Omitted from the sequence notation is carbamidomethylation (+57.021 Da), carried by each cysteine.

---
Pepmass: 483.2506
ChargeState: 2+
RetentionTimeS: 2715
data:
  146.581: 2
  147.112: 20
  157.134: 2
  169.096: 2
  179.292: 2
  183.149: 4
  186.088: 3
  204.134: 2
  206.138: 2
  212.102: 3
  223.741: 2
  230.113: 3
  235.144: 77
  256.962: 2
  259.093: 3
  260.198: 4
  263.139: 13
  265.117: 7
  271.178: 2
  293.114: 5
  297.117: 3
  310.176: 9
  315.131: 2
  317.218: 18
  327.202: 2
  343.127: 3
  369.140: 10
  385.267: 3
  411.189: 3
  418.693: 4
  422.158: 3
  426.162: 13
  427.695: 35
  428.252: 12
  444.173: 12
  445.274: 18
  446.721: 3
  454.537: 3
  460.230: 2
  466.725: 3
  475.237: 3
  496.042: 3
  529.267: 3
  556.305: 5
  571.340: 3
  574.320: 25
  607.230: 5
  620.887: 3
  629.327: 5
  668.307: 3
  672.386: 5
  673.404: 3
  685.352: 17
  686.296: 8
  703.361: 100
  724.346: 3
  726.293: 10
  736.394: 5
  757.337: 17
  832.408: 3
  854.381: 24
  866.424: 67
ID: VYEEQGIK
Chance of being right: 99%
PTMs: none; Formula: C43H68N10O15; Precursor error: +0.1 ppm; Matched intensity: 65%; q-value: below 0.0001; Organism: Bdellovibrio bacteriovorus; Measured neutral mass: 964.487 Da
Marked peaks: y1 +K (147.112); y2 +I (260.198); y3 +G (317.218); y4 +Q (445.274); y5 +E (574.320); y6 +E (703.361); y7 +Y (866.424); b2 +VY (263.139); y4-NH3 (428.252); y5-H2O (556.305); y6-H2O (685.352); a2 (235.144); int(QG) (186.088); int(EE) (259.093); int(YE-CO) (265.117); int(YE) (293.114); int(EQG-H2O) (297.117); int(EQG) (315.131); int(YEE) (422.158); int(EEQG) (444.173)

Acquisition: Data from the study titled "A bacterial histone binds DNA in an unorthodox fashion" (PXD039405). Conditions of this sample: organism: Bdellovibrio bacteriovorus; material: cells; extract: whole cell extract; method: Q Exactive, HCD, 120 min gradient. Enzyme: trypsin. For these spectra the fragmentation method was HCD.